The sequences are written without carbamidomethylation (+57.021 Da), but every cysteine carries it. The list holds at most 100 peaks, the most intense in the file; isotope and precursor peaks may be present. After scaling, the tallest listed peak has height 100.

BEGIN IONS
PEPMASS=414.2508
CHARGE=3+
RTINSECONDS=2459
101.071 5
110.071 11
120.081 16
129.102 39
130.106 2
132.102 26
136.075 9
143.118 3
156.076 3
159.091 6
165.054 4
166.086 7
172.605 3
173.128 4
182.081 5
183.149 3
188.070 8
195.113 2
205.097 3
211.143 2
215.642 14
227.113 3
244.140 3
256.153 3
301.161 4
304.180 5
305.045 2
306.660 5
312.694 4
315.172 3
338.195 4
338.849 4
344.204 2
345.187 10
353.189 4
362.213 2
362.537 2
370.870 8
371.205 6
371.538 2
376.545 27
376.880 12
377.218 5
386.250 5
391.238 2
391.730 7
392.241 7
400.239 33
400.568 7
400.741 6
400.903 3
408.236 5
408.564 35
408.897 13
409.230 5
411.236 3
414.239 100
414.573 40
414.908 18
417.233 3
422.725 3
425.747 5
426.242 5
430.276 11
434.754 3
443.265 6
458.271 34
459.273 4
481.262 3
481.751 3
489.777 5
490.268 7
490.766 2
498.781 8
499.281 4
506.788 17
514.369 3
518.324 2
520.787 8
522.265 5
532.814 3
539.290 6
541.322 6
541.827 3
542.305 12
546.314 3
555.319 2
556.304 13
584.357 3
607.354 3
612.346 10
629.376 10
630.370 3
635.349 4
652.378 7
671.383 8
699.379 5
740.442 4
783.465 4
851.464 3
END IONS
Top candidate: SRTIPGKQQLL (99%)
Elemental formula: C54H97N17O16 | Mass error: +0.5 ppm | Bond coverage: 9 of 10 | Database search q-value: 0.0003 | Protein: T-complex protein 1 subunit eta (CCT7, Q99832) | Residues: 424-434 | Order taken from the database: S1-R2
Fragment ions: 458.271 b4 | 132.102 y1 | 430.276 a4 | 612.346 b6 | 345.187 b3 | 498.781 b9²⁺ | 392.241 y7²⁺ | 490.268 b9-NH3²⁺ | 652.378 int PGKQQL | 539.290 int PGKQQ | 101.071 immonium Q | 426.242 b8-NH3²⁺ | 425.747 b8-H2O²⁺ | 489.777 b9-H2O²⁺ | 740.442 b7 | 459.273 b4 iso1 | 783.465 y7 | 499.281 b9²⁺ iso1 | 411.236 int PGKQ | 434.754 b8²⁺ | 227.113 b2-NH3 | 851.464 b8-NH3 | 244.140 b2 | 546.314 b10-H2O²⁺ | 490.766 b9-NH3²⁺ iso1 | 555.319 b5 | 362.213 b7-NH3²⁺

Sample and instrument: The sample material stems from Homo sapiens. Conditions of this sample: material: prefrontal cortex, sarkosyl-insoluble filament extract; clinical group: FTLD-TDP type C; extract: sarkosyl-insoluble, chymotrypsin digest; fraction: 3. Cleaved with chymotrypsin. Spectra from Q Exactive Plus, fragmentation method HCD.